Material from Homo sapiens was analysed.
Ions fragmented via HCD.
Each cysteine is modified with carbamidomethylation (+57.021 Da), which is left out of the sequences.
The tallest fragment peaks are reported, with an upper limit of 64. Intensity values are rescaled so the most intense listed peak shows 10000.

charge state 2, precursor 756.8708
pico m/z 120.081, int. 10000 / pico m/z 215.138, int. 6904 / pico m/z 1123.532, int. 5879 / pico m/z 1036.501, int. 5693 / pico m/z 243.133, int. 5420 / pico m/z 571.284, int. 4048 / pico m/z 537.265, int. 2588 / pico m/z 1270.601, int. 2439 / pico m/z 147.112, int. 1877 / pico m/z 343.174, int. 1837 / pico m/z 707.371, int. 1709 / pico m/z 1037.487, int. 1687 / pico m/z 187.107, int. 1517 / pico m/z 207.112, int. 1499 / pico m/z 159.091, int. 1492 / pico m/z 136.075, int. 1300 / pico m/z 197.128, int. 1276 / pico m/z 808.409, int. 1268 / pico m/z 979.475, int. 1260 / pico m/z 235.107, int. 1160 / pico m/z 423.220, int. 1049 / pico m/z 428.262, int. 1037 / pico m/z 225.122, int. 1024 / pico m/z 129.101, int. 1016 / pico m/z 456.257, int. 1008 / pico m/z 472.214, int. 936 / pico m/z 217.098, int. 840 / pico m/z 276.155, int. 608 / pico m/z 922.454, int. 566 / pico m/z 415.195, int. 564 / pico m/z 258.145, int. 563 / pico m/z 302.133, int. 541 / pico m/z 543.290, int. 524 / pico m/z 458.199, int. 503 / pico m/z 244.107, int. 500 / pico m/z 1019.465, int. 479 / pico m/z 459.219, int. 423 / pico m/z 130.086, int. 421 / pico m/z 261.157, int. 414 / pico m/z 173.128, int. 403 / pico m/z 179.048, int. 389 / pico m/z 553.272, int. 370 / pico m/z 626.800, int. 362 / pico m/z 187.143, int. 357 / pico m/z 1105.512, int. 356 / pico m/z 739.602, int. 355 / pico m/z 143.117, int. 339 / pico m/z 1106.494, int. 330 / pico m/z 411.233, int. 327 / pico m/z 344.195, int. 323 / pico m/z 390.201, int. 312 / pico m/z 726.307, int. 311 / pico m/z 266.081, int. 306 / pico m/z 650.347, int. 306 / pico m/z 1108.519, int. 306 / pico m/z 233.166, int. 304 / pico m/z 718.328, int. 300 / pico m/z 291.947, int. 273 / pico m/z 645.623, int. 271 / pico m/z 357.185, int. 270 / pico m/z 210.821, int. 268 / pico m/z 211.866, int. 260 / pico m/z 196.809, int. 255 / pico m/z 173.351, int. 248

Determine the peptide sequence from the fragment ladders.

The 2+ precursor at m/z 756.8708 corresponds to a neutral mass of 1511.727 Da.

y series (read from the C-terminus; start 19.018, water plus a proton):
y1 147.112: +128.094 = K
y2 276.155: +129.043 = E
y3 423.220: +147.065 = F
y4 537.265: +114.045 = N
y5 650.347: +113.082 = L/I
y6 707.371: +57.024 = G
y7 808.409: +101.038 = T
y8 922.454: +114.045 = N
y9 979.475: +57.021 = G
y10 1036.501: +57.026 = G
y11 1123.532: +87.031 = S
y12 1270.601: +147.069 = F
From the last y ion up to MH+: 242.13 = possibly E + L/I, or K + N (order not shown)

b series from the N-terminal end, starting value H+ (1.007):
b2 243.133: +242.126 = possibly E + L/I, or K + N (order not shown)
b3 390.201: +147.068 = F

Putting the steps together: [gap 242.126]FSGGNTGLNFEK. This is not a full sequence. Any L could be I.

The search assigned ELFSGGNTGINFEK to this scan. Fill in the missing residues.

EL weighs 242.127, for the gap of 242.126.
The peptide's calculated mass is 1511.726 Da.

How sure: 0.99
Matched peaks: 120.08 is F immonium, 129.10 is y1-18, 130.09 is y1-17, 147.11 is y1, 207.11 is internal FS-28, 215.14 is a2, 217.10 is internal FS-18, 225.12 is b2-18, 233.17 is internal LF-28, 235.11 is internal FS, 243.13 is b2, 258.15 is y2-18, 261.16 is internal LF, 276.16 is y2, 390.20 is b3, 423.22 is y3, 459.22 is b4-18, 537.27 is y4, 626.80 is y12-18(2+), 650.35 is y5, 707.37 is y6, 808.41 is y7, 922.45 is y8, 979.48 is y9, 1019.47 is y10-17, 1036.50 is y10, 1105.51 is y11-18, 1123.53 is y11, 1270.60 is y12